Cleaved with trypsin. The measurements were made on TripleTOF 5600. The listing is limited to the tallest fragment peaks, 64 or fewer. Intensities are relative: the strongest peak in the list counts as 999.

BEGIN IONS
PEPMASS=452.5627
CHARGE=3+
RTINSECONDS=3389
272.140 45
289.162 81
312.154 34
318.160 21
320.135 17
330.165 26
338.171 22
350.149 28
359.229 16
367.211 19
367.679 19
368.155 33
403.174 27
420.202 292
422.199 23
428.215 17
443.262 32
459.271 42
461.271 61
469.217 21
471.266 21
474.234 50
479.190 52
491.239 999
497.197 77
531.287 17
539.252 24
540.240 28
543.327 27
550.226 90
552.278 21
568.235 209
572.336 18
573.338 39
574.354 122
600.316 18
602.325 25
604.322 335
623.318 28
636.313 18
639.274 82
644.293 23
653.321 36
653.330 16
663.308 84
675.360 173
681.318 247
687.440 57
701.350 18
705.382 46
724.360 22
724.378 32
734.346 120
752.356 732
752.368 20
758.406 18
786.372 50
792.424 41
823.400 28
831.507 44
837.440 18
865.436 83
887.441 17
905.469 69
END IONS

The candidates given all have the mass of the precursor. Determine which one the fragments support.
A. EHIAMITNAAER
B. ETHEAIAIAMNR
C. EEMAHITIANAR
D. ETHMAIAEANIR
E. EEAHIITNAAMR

Option B. Match counts for b and y ions: 2 for A, 11 for B, 0 for C, 2 for D and 0 for E.

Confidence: 99%
Peak assignments:
mz,ion
289.162,y2
420.202,y3
491.239,y4
604.322,y5
675.360,y6
368.155,b3
497.197,b4
568.235,b5
681.318,b6
752.356,b7
865.436,b8
403.174,y3-NH3
350.149,b3-H2O
479.190,b4-H2O
550.226,b5-H2O
663.308,b6-H2O
734.346,b7-H2O
367.679,b7-H2O²⁺
540.240,a5
653.321,a6
724.360,a7
837.440,a8